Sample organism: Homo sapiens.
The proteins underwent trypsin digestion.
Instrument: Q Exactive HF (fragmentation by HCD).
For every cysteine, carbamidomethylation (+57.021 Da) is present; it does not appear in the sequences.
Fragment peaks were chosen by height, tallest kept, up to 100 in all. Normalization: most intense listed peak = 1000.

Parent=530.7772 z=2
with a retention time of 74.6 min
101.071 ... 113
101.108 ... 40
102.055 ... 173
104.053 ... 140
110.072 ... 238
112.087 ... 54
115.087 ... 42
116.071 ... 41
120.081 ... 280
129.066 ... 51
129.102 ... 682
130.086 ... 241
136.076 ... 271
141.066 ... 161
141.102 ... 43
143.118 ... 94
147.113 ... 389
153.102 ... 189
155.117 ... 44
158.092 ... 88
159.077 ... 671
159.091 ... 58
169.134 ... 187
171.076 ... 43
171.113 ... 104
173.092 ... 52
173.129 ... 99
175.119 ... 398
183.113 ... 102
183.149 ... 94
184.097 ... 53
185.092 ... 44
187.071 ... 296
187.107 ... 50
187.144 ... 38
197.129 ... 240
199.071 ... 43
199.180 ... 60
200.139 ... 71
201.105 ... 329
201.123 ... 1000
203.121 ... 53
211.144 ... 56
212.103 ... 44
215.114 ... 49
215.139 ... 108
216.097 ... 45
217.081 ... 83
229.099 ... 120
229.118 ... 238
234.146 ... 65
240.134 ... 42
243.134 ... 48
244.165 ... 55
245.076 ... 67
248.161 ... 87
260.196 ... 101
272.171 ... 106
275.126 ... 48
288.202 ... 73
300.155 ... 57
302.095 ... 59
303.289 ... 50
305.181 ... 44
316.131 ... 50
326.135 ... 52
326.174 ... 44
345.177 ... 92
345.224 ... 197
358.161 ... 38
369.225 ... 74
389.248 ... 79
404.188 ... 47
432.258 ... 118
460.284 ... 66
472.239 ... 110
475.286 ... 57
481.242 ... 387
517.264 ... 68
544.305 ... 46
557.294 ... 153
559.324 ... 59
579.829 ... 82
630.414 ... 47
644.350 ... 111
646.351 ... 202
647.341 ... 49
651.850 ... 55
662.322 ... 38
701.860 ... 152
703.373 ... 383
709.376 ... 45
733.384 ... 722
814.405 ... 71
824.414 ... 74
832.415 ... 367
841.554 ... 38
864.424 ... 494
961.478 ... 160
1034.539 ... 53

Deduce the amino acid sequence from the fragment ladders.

Precursor m/z = 530.7772, charge = 2+, neutral mass = 1059.540 Da.

y series, read from the C-terminus, starting from water plus a proton (19.018):
y1 175.119: +156.101 = R
y3 345.224: +170.105 = a gap consistent with A + V, or G + L/I
y5 559.324: +214.100 = a gap consistent with D + V
y6 646.351: +87.027 = S
y7 733.384: +87.033 = S
y8 864.424: +131.040 = M
y9 961.478: +97.054 = P
Subtract the last y ion from the whole peptide (MH+): 99.07 = V

Reading, N- to C-terminus: VPMSS<214.100><170.105>R (unresolved stretches are given as masses).

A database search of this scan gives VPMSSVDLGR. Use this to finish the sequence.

214.100 Da is VD, whose residues add up to 214.095.
170.105 Da is LG, whose residues add up to 170.106.
Peptide mass: 1059.538 Da (calculated).

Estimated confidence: 99%
Labelled peaks: imm M 104.053 | imm R-NH3 112.087 | y1-NH3 158.092 | a2 169.134 | y1 175.119 | b2 197.129 | y2-NH3 215.114 | internal PMS 316.131 | y3 345.224 | y9-H2O^2+ 472.239 | y9^2+ 481.242 | y5 559.324 | y6 646.351 | y7 733.384 | y8 864.424 | y9 961.478